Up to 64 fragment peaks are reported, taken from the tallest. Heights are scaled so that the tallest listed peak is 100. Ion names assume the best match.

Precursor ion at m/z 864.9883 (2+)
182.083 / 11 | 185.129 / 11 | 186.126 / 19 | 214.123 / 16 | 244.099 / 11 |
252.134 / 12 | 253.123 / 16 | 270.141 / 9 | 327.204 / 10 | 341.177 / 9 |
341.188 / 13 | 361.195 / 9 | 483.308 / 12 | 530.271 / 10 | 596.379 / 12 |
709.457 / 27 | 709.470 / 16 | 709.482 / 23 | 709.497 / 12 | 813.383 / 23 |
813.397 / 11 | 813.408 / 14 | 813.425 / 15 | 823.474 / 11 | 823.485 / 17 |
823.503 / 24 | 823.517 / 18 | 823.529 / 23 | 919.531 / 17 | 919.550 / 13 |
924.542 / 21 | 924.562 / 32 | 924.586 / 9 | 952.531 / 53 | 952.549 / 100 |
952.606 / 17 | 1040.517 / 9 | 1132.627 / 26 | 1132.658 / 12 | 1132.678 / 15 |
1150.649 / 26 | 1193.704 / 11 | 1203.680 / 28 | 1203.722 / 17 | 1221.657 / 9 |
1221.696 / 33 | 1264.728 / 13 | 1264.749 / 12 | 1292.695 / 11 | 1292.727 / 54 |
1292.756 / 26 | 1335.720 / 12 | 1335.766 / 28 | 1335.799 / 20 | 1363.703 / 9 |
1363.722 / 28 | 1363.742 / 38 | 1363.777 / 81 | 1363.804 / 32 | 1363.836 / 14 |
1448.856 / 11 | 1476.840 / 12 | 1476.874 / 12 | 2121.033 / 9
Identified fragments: 182.08 (y1 +Y); 253.12 (y2 +A); 327.20 (b3 +NVL); 483.31 (b4 +R); 596.38 (b5 +I); 709.47 (b6 +I); 823.52 (b7 +N); 952.55 (b8 +E); 1150.65 (b10 +PT); 1221.70 (b11 +A); 1292.73 (b12 +A); 1363.78 (b13 +A); 1476.84 (b14 +I); 1132.66 (b10-H2O); 1203.68 (b11-H2O); 186.13 (a2); 924.56 (a8); 1193.70 (a11); 1448.86 (a14)
Interpretation: NVLRIINEPTAAAIAY
ID confidence: firm, 99%
Alternatives: none close
Theoretical neutral mass: 1727.9570 Da
Error: +2.9 ppm
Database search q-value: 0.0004
Measured neutral mass: 1727.962 Da
Order not fixed by the main ion series: N1-L3, P9-T10

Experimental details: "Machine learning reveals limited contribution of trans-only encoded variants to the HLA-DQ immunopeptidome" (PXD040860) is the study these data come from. Species sampled: Homo sapiens. The sample: run type: fraction series; strain: IHW09090; material: HLA-homozygous B lymphoblastoid cells; medium: RPMI with 15% fetal bovine serum and sodium pyruvate; extract: HLA-DQ-bound peptides (SPVL3 antibody affinity eluate); fraction: RP-HPLC fraction 23. Enzyme: none (no digestion step). Instrument for these spectra: TripleTOF 5600.